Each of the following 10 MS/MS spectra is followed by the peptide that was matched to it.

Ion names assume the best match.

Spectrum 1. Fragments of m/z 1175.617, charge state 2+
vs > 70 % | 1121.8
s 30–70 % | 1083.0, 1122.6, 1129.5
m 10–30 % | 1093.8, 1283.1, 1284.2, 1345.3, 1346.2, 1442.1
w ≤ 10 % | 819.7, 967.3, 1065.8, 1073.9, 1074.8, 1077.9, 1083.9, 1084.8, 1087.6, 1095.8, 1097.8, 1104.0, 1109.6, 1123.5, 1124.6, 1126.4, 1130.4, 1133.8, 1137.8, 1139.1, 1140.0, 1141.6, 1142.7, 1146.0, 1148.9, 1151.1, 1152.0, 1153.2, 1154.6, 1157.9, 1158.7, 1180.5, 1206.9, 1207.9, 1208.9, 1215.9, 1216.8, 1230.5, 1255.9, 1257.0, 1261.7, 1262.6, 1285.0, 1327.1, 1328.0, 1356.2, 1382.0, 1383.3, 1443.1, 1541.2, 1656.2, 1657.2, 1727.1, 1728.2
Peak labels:
y9	1097.8
y11 +AS	1255.9
y13 +DA	1442.1
y15 +DV	1656.2
y16 +A	1727.1
y20++	1083.0
b11	1095.8
b12-H2O	1148.9
y11 isotope	1257.0
y13 isotope	1443.1
y15 isotope	1657.2
y16 isotope	1728.2
Suggested sequence: SVPQLVADVDAASFDDLIAYLK, 0.90
Backbone bonds with an ion: 6 of 21

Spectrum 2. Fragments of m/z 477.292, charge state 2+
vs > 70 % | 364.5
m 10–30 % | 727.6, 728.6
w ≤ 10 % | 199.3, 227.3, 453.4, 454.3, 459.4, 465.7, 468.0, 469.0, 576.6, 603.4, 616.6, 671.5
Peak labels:
y6	727.6
y6++	364.5
b2 +LL	227.3
b4 +PE	453.4
a2	199.3
y6 isotope	728.6
Suggested sequence: LLPEVVQR, 0.90
Backbone bonds with an ion: 2 of 7

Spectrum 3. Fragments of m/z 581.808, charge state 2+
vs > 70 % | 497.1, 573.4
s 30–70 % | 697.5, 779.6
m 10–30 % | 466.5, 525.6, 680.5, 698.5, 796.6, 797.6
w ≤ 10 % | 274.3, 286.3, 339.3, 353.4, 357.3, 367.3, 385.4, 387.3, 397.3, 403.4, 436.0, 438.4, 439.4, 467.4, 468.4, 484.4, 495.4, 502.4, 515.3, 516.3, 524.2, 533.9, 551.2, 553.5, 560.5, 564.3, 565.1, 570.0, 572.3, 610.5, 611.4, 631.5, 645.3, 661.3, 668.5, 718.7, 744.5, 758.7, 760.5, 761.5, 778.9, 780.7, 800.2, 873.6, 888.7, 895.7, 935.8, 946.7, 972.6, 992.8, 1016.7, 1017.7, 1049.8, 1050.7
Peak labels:
y4	495.4
y5 +D	610.5
y6 +S	697.5
y7 +V	796.6
y8 +V	895.7
y9 +P	992.8
y9++	497.1
y10 +G	1049.8
y10++	525.6
b4	367.3
b5 +V	466.5
b6 +S	553.5
b7 +D	668.5
b10 +GQY	1016.7
y6-NH3	680.5
y7-NH3	779.6
a4	339.3
b5 isotope	467.4
y5 isotope	611.4
y6 isotope	698.5
y7-NH3 isotope	780.7
y7 isotope	797.6
b10 isotope	1017.7
Suggested sequence: LGPVVSDGQYK, 0.99
Backbone bonds with an ion: 8 of 10

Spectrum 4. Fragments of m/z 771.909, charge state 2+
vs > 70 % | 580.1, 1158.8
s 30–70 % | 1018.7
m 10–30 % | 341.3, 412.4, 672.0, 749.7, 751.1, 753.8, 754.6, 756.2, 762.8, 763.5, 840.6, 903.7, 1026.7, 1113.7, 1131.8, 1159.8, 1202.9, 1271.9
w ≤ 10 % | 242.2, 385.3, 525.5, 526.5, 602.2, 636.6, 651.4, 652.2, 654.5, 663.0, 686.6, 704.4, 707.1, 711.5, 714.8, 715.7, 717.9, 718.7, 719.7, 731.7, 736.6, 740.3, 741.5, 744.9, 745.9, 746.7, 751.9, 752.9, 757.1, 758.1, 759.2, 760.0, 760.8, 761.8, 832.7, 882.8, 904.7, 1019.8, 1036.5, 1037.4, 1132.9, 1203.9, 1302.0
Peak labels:
y8	832.7
y9 +A	903.7
y10 +D	1018.7
y11 +I	1131.8
y12 +A	1202.9
y12++	602.2
y13 +V	1302.0
y14++ +Q	715.7
b2 +[Acetyl]-AQ	242.2
b3 +V	341.3
b4 +A	412.4
b5 +I	525.5
b7 +DA	711.5
y11-H2O	1113.7
y9 isotope	904.7
y10 isotope	1019.8
y11 isotope	1132.9
y12 isotope	1203.9
Suggested sequence: [Acetyl]-AQVAIDANGVESAKK, 0.99
Backbone bonds with an ion: 7 of 14

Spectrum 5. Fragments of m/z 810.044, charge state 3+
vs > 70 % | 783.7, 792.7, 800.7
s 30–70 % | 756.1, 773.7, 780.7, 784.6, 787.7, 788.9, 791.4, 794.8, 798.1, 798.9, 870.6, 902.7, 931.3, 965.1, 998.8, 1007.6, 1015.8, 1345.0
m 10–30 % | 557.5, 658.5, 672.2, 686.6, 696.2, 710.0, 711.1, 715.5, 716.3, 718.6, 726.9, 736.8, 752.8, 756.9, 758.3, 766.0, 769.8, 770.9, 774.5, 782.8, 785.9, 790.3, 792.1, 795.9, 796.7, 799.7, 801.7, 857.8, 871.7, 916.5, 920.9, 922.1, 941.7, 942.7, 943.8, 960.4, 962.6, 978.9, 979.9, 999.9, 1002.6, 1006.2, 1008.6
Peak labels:
y6	686.6
y7 +P	783.7
y8 +S	870.6
y9 +A	941.7
y10 +G	998.8
y15++	791.4
y20+++	710.0
b9	960.4
b13++	716.3
y7 isotope	784.6
y8 isotope	871.7
y10 isotope	999.9
Suggested sequence: EGDDEEGDLKQDVGASPDVPISR, 0.90
Backbone bonds with an ion: 8 of 22

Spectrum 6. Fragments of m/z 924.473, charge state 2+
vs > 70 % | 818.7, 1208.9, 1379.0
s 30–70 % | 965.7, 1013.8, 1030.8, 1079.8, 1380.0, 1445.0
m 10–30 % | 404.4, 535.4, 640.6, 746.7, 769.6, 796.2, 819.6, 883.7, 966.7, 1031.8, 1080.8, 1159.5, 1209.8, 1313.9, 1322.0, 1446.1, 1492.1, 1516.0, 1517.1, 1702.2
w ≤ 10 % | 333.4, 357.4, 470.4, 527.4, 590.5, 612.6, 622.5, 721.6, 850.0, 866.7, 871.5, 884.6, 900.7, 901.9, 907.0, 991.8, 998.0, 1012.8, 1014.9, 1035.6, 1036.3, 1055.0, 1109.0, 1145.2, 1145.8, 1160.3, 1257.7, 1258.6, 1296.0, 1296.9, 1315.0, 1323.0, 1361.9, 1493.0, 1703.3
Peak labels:
y2 +WK	333.4
y3 +A	404.4
y4 +M	535.4
y6 +SV	721.6
y7 +P	818.7
y8 +F	965.7
y9 +N	1079.8
y10 +E	1208.9
y11 +L	1322.0
y12 +G	1379.0
y13 +I	1492.1
y13++	746.7
y14++ +V	796.2
b4	357.4
b5 +I	470.4
b6 +G	527.4
b7 +L	640.6
b8 +E	769.6
b9 +N	883.7
b10 +F	1030.8
b13 +PSV	1313.9
b14 +M	1445.0
b15 +A	1516.0
y12-NH3	1361.9
b7-H2O	622.5
b9-NH3	866.7
b10-H2O	1012.8
b10-NH3	1013.8
b13-H2O	1296.0
b13-NH3	1296.9
a7	612.6
b16 or y15-H2O	1702.2
y7 isotope	819.6
b9 isotope	884.6
y8 isotope	966.7
b10-NH3 isotope	1014.9
b10 isotope	1031.8
y9 isotope	1080.8
y10 isotope	1209.8
b13 isotope	1315.0
y11 isotope	1323.0
y12 isotope	1380.0
b14 isotope	1446.1
y13 isotope	1493.0
b15 isotope	1517.1
Suggested sequence: GAEVIGLENFPSVMAWK, 0.99
Backbone bonds with an ion: 12 of 16

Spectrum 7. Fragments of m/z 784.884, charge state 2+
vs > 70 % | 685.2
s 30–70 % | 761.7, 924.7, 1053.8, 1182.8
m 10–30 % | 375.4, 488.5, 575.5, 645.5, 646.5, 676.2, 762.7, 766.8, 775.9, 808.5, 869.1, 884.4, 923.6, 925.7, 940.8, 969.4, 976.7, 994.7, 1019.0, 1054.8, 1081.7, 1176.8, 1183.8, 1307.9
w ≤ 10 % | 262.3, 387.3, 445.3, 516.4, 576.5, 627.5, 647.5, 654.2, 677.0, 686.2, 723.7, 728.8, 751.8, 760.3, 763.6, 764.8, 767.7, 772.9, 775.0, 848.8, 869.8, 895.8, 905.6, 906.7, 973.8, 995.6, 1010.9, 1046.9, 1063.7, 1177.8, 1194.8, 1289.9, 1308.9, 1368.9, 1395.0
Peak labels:
y2 +SR	262.3
y3 +L	375.4
y4 +L	488.5
y5 +S	575.5
y6 +A	646.5
y7 +D	761.7
y8 +Y	924.7
y9 +E	1053.8
y10 +E	1182.8
y11 +W	1368.9
y11++	685.2
b3 +SLW	387.3
b4 +E	516.4
b5 +E	645.5
b6 +Y	808.5
b7 +D	923.6
b8 +A	994.7
b9 +S	1081.7
b10 +L	1194.8
b11 +L	1307.9
b12 +S	1395.0
y8-H2O	906.7
y11-H2O++	676.2
b5-H2O	627.5
b7-H2O	905.6
b8-H2O	976.7
b9-H2O	1063.7
b10-H2O	1176.8
b11-H2O	1289.9
precursor-H2O++	775.9
y5 isotope	576.5
y6 isotope	647.5
y7 isotope	762.7
y8 isotope	925.7
b8 isotope	995.6
y9 isotope	1054.8
b10-H2O isotope	1177.8
y10 isotope	1183.8
b11 isotope	1308.9
Suggested sequence: SLWEEYDASLLSR, 0.99
Backbone bonds with an ion: 11 of 12

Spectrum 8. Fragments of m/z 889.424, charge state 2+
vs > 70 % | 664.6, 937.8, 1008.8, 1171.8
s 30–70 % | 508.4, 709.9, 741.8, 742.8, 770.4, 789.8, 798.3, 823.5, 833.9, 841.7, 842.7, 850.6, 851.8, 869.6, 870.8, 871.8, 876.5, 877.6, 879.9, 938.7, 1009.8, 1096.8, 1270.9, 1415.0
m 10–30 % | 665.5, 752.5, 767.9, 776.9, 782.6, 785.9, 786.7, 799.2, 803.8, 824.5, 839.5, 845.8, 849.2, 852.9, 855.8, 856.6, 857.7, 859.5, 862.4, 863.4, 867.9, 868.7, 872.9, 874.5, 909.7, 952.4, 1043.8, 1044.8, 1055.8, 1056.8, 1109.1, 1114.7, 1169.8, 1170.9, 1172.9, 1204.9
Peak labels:
y4	508.4
y6 +GV	664.6
y7 +W	850.6
y8 +S	937.8
y9 +A	1008.8
y10 +Y	1171.8
y12 +DQ	1415.0
y13++ +Y	789.8
b7	841.7
b9 +SW	1114.7
b11 +GV	1270.9
b6-H2O	752.5
y6 isotope	665.5
y8 isotope	938.7
y9 isotope	1009.8
y10 isotope	1172.9
Suggested sequence: SLYDQYASWGVDFVK, 0.99
Backbone bonds with an ion: 8 of 14

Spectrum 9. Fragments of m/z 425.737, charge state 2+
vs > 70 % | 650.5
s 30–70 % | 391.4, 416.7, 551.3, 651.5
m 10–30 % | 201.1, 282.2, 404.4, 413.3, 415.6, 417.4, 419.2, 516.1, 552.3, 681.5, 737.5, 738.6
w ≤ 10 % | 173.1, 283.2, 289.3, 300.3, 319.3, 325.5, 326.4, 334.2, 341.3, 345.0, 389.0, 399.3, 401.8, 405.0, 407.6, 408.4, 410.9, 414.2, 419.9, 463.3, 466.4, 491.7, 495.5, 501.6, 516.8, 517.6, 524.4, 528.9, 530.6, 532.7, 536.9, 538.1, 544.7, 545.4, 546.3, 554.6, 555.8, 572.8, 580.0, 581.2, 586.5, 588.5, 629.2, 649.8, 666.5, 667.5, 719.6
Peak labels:
y3 +AAK	289.3
y4 +D	404.4
y5 +F	551.3
y6 +V	650.5
y7 +S	737.5
b2 +LS	201.1
b3 +V	300.3
y7-H2O	719.6
b3-H2O	282.2
precursor-H2O++	416.7
y5 isotope	552.3
y6 isotope	651.5
y7 isotope	738.6
Suggested sequence: LSVFDAAK, 0.95
Backbone bonds with an ion: 5 of 7

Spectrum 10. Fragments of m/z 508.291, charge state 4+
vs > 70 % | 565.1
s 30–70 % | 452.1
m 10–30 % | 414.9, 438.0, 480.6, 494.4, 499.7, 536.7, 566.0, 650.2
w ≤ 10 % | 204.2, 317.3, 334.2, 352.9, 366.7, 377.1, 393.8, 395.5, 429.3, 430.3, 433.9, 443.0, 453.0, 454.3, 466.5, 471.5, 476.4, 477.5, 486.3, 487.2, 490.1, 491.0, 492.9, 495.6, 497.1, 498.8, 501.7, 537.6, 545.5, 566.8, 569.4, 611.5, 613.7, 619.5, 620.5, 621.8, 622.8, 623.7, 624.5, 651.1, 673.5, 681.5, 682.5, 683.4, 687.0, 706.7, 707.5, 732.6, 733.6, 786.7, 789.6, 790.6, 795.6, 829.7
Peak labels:
y10++	536.7
y11++ +G	565.1
y12++ +L	621.8
y12+++	414.9
y14++ +LG	706.7
b5	619.5
b7 +LG	789.6
b8++ +L	452.1
b9++ +G	480.6
y13+++ or b13+++	433.9
b9-H2O++ or y14+++	471.5
y13++ or b13++	650.2
b5 isotope	620.5
b7 isotope	790.6
Suggested sequence: FRDTVLGLGGGKPPLEVFK, 0.90
Backbone bonds with an ion: 4 of 18

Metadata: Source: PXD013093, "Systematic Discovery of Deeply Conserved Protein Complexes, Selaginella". The biological source of the sample is Selaginella moellendorffii. Protease for the digest: trypsin. Source instrument: Orbitrap Fusion Lumos. Expect fragment mass errors of up to 0.5 m/z.